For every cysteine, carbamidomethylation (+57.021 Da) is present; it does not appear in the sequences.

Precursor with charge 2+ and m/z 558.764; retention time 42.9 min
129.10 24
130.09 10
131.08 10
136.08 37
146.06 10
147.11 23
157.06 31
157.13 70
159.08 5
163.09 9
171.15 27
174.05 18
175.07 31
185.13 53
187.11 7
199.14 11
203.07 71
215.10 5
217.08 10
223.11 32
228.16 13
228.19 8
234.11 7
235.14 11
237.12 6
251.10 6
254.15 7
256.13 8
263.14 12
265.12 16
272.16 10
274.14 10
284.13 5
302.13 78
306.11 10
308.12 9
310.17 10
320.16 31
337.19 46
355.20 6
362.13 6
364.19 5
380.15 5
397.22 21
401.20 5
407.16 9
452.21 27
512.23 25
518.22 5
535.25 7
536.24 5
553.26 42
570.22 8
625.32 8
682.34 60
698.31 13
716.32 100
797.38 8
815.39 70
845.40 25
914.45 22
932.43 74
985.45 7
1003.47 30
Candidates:
  SDVVYTDW(+3.99)K 0.90
Modifications: oxidation to kynurenine on W8 | Intensity explained: 58% | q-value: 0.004 | Precursor neutral mass: 1115.513 Da | Order not fixed by the main ion series: S1-D2
Interpreted peaks: 147.11: y1, 337.19: y2, 452.21: y3, 553.26: y4, 716.32: y5, 815.39: y6, 914.45: y7, 203.07: b2, 302.13: b3, 401.20: b4, 129.10: y1-H2O, 130.09: y1-NH3, 320.16: y2-NH3, 535.25: y4-H2O, 536.24: y4-NH3, 698.31: y5-H2O, 797.38: y6-H2O, 175.07: a2, 274.14: a3, 171.15: internal VV-CO, 187.11: internal DV-CO, 199.14: internal VV, 215.10: internal DV, 217.08: internal TD, 235.14: internal VY-CO, 237.12: internal YT-CO, 263.14: internal VY, 265.12: internal YT, 306.11: internal DW(+3.99), 362.13: internal YTD-H2O, 364.19: internal VYT, 380.15: internal YTD, 407.16: internal TDW(+3.99), 570.22: internal YTDW(+3.99), 136.08: immonium Y

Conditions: Sampled organism(s): Homo sapiens. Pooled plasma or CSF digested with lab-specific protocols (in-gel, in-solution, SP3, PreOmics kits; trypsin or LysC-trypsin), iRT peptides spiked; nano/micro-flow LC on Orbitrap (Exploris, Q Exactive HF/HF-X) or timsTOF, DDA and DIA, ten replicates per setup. Digested with trypsin. Tandem mass spectra were obtained by HCD.